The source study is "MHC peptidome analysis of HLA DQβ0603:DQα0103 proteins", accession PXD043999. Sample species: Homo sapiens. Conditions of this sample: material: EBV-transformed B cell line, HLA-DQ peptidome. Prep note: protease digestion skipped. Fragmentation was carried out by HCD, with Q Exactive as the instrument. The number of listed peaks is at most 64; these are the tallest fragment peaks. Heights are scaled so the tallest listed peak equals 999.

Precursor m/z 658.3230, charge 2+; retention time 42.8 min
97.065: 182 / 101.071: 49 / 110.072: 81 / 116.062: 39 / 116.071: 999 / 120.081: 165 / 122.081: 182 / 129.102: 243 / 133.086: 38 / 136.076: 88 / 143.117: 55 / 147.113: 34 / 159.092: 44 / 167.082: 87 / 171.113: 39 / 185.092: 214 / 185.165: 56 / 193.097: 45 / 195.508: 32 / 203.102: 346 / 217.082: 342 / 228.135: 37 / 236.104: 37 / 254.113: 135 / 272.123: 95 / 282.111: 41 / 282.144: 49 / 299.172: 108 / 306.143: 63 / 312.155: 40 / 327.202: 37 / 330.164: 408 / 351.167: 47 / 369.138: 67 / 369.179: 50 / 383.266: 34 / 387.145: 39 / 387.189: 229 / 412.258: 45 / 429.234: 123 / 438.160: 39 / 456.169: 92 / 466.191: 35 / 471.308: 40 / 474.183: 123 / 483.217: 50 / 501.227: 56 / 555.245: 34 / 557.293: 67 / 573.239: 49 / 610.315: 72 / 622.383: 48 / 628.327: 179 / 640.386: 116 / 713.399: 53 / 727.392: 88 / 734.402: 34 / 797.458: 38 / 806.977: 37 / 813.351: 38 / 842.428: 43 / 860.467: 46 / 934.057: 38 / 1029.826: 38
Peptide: SELVQAVSDPSSP (very strong, 99%)
PTMs: none
Molecular formula: C55H90N14O23
Calculated monoisotopic mass: 1314.6303 Da
Share of listed intensity explained: 55%
Bonds covered: 9 of 12
Source protein: Tripeptidyl-peptidase 1 (TPP1, O14773)
Species: Homo sapiens
Order not fixed by the main ion series: S1-E2, S8-D9, P10-S11
Marked peaks: 101.071 [immonium Q], 116.071 [y1], 143.117 [int(AV-CO)], 171.113 [int(AV)], 185.092 [y2-H2O], 203.102 [y2], 217.082 [b2], 228.135 [int(VQ)], 272.123 [y3-H2O], 299.172 [int(VQA)], 312.155 [b3-H2O], 330.164 [b3], 369.179 [y4-H2O], 387.189 [y4], 412.258 [int(LVQA)], 429.234 [b4], 557.293 [b5], 610.315 [b6-H2O], 628.327 [b6], 727.392 [b7]